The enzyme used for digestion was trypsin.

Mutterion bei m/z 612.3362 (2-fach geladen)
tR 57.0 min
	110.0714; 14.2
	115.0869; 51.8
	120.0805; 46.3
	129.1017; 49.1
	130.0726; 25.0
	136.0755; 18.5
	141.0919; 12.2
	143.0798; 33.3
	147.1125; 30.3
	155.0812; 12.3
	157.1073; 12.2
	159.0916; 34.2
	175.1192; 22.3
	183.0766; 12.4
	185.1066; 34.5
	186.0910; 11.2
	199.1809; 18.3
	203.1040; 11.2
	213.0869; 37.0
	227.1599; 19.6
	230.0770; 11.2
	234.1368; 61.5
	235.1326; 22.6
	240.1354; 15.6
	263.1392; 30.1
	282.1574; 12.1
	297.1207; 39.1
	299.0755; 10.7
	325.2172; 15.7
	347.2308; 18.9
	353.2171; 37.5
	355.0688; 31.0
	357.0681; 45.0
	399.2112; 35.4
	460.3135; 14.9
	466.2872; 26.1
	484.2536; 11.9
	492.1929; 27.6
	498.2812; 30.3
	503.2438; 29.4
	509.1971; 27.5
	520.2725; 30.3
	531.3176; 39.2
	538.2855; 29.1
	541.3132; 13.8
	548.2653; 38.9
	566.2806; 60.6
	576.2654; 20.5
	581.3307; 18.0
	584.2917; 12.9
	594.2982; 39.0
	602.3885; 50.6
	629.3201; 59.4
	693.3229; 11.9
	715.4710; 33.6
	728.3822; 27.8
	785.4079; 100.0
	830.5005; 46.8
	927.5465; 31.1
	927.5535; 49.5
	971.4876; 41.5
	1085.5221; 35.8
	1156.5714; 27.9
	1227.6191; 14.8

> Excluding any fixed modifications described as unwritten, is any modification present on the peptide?
Yes, it carries cyclisation to pyroglutamate on the N-terminus.

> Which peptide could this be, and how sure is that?
[Gln->pyro-Glu]-QANPDLAALISK - 99%

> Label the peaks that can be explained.
y1-H2O at 129.1017, y1 at 147.1125, a2 at 155.0812, b2 at 183.0766, b3 at 297.1207, y3 at 347.2308, y4 at 460.3135, b5 at 509.1971, y6 at 602.3885, b7 at 693.3229, y7 at 715.4710, y8 at 830.5005, y9 at 927.5535
Probably co-isolated: AANDSFAANWGVMVSHR, 3+, precursor 611.62. Ions: y1 at 175.1192, y3 at 399.2112, y4 at 498.2812, y5 at 629.3201, y7 at 785.4079, y8 at 971.4876, y10 at 1156.5714